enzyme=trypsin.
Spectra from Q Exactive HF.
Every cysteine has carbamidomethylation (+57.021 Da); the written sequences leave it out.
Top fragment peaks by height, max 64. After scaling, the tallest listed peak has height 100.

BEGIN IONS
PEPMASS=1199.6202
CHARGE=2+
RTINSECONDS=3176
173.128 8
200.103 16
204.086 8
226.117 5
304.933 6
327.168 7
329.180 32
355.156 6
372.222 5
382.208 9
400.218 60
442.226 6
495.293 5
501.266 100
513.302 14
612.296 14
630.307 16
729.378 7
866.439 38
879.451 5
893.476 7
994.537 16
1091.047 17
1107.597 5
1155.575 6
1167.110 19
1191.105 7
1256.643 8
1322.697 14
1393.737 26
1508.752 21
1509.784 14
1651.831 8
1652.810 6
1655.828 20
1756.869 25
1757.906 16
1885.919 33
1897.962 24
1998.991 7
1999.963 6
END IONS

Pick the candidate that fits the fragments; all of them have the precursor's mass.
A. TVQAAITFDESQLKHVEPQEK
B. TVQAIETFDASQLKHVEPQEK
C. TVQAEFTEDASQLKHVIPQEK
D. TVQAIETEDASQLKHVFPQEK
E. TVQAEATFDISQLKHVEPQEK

TVQAIETFDASQLKHVEPQEK, candidate B. Looking at matched b and y ions, we get 11 for A, 17 for B, 5 for C, 10 for D and 11 for E.

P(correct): 99%
Assigned peaks: {"501.266": "y(4)", "630.307": "y(5)", "729.378": "y(6)", "866.439": "y(7)", "994.537": "y(8)", "1107.597": "y(9)", "1322.697": "y(11)", "1393.737": "y(12)", "1508.752": "y(13)", "1655.828": "y(14)", "1756.869": "y(15)", "1885.919": "y(16)", "1998.991": "y(17)", "329.180": "b(3)", "400.218": "b(4)", "513.302": "b(5)", "1897.962": "b(17)", "612.296": "y(5)-H2O", "1091.047": "y(19)-NH3^2", "382.208": "b(4)-H2O", "495.293": "b(5)-H2O", "1651.831": "b(15)-H2O", "1652.810": "b(15)-NH3", "173.128": "a(2)", "372.222": "a(4)", "1191.105": "precursor-NH3^2", "200.103": "QA internal", "226.117": "PQ internal", "442.226": "QAIE internal"}